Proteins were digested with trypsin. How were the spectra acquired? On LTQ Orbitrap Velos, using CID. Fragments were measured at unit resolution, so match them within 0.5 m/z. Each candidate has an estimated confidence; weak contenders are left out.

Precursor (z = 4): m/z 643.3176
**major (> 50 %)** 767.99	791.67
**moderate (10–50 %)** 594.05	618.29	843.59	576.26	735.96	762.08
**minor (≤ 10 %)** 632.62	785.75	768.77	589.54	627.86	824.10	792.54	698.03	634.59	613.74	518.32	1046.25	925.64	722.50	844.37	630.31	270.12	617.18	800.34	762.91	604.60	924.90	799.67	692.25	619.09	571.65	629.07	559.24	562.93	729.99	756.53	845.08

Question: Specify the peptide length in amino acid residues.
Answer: 22 residues long.

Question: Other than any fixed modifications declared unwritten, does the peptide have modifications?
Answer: No modification to report.

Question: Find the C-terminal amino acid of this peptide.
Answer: Arginine (R).

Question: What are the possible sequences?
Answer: TPAPINQYSQSEHNKDLETLER
Chance of being right: 99%

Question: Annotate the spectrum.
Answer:
b3	270.12
y4	518.32
b6-H2O	576.26
b11 2+ or b6	594.05
y10 2+	627.86
y5-NH3	630.31
b7	722.50
y12 2+	735.96
y19-H2O 3+ or y19-NH3 3+	762.08
y19 3+	767.99
y20-H2O 3+ or y20-NH3 3+	785.75
y20 3+	791.67
y14 2+	843.59
y15 2+	924.90
y17 2+	1046.25

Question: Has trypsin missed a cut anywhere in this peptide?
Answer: No cut occurred after K15, so the count is 1.

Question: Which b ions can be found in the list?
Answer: b3 and b7.

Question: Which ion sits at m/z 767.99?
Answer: m/z 767.99 is y19 3+: the last 19 residues (PINQYSQSEHNKDLETLER), charge 3+.

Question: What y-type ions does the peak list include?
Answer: y4, y10, y12, y14, y15, y17, y19 and y20.